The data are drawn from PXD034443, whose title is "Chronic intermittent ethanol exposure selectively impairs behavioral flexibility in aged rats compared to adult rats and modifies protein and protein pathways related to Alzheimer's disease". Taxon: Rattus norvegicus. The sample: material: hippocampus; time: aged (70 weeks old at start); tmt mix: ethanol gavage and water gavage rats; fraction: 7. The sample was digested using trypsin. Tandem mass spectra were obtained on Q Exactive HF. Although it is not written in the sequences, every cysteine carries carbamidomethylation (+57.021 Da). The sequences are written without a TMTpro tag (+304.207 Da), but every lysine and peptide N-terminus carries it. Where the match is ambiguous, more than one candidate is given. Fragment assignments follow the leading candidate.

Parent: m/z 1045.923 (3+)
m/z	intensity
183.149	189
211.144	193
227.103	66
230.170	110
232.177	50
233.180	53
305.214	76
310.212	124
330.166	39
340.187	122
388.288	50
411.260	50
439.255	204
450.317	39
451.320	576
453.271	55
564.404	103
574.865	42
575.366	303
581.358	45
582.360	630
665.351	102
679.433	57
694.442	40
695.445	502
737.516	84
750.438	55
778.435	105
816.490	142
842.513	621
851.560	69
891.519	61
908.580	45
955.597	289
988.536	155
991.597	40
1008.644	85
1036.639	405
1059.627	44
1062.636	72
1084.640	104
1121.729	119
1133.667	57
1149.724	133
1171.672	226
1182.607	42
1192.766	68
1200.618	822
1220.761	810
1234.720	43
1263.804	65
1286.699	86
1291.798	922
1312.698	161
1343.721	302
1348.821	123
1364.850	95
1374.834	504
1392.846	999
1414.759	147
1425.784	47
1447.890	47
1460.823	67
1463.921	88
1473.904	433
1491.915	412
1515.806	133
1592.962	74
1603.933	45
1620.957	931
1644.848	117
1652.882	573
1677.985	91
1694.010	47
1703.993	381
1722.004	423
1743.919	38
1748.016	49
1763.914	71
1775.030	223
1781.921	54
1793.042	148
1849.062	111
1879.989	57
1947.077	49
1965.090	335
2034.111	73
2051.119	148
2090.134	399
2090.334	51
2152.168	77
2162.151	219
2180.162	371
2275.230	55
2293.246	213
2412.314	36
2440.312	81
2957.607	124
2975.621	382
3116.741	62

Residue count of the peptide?
It has 21 residues.

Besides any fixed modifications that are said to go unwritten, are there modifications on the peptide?
No modifications to list.

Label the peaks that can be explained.
y1 +K at 451.320 | y2 +M at 582.360 | y3 +L at 695.445 | y4 +F at 842.513 | y5 +L at 955.597 | y6 +E at 1084.640 | y7 +S at 1171.672 | y8 +D at 1286.699 | y9 +G at 1343.721 | y10 +A at 1414.759 | y11 +T at 1515.806 | y12 +E at 1644.848 | y13 +V at 1743.919 | b1 +K at 737.516 | b2 +N at 851.560 | b3 +G at 908.580 | b4 +Q at 1036.639 | b5 +L at 1149.724 | b5^2 at 575.366 | b6 +A at 1220.761 | b7 +A at 1291.798 | b8 +T at 1392.846 | b9 +V at 1491.915 | b10 +E at 1620.957 | b11 +T at 1722.004 | b12 +A at 1793.042 | b14 +GD at 1965.090 | b8-18 at 1374.834 | b9-18 at 1473.904 | b10-17 at 1603.933 | b11-18 at 1703.993 | b12-18 at 1775.030 | b14-18 at 1947.077 | b15-18 at 2034.111 | a4 at 1008.644 | a5 at 1121.729 | a6 at 1192.766 | a7 at 1263.804 | a8 at 1364.850 | a9 at 1463.921 | a10 at 1592.962 | a11 at 1694.010 | internal TVE at 330.166 | tag ion at 305.214

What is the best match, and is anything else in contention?
* KNGQLAATVETAGDSELFLMK, probability 0.99

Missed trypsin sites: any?
1 in total, after K1.

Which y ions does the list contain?
y1, y2, y3, y4, y5, y6, y7, y8, y9, y10, y11, y12 and y13.